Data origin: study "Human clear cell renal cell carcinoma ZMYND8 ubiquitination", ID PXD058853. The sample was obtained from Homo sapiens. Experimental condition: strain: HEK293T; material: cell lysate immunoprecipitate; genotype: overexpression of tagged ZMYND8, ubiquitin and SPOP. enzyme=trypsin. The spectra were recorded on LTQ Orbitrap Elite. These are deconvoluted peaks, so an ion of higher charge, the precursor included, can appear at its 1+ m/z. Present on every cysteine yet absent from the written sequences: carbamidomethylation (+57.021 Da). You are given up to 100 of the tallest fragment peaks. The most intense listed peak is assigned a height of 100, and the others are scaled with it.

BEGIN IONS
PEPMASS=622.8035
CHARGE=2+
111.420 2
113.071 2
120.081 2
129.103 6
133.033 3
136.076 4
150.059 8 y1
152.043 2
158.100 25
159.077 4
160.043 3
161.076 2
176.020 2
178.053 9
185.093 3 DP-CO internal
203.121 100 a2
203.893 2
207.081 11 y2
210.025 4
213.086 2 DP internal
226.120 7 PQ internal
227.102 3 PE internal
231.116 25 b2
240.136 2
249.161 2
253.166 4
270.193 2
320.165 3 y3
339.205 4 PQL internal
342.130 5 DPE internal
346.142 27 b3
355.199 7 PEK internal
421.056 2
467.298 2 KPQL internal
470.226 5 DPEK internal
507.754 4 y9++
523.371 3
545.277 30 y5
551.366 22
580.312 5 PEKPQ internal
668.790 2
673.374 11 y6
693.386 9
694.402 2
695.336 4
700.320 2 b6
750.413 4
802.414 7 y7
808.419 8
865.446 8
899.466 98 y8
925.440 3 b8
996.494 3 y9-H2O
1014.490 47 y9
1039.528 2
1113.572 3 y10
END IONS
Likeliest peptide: MVDPEKPQLGM
Confidence: 99%
Close rivals: none found
Mods: none | Formula: C53H89N13O17S2 | Calculated monoisotopic mass: 1243.5941 Da | Matched intensity: 74% | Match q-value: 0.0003 | Source protein: Poly [ADP-ribose] polymerase 1 (PARP1, P09874) | Location: 143-153 | Species: Homo sapiens | Observed mass: 1243.592 Da